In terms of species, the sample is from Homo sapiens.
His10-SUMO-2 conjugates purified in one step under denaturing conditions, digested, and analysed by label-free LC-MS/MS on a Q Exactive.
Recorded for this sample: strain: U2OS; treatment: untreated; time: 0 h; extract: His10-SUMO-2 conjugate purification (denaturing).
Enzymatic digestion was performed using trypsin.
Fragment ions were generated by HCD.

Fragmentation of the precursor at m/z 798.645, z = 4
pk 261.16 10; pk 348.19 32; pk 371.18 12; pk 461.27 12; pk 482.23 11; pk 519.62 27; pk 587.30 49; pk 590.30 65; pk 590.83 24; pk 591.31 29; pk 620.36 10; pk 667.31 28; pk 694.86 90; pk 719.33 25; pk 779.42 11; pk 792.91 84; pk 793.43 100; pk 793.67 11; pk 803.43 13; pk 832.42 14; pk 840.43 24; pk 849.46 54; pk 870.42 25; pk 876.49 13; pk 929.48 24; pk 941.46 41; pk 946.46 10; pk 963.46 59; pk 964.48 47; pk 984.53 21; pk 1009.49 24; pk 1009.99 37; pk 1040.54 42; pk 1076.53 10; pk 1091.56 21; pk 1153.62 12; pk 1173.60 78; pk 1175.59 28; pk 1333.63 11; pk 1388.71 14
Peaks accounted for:
y2: 261.16
y3: 348.19
internal C[Carbamidomethyl]PL: 371.18
y4: 461.27
y8(2+): 482.23
y10(2+): 587.30
b5-18: 591.31
y11(2+): 667.31
b12(2+): 694.86
b14(2+): 792.91
y7: 803.43
b15(2+): 849.46
b16(2+): 929.48
y8: 963.46
b17(2+): 1009.49
b17(2+) isotope: 1009.99
y9: 1076.53
y10: 1173.60
y11: 1333.63
b12: 1388.71
Top hit: IQMHVLSQHSVQPVIC[Carbamidomethyl]C[Carbamidomethyl]PLC[Carbamidomethyl]QDVLSNK with an M+1 precursor - 90%
Calculated mass: 3189.5556 Da
Matched intensity: 54%
Protein's organism: Homo sapiens
Residues the ladder does not order: I1-Q12, P13-V14, Q21-V23, N26-K27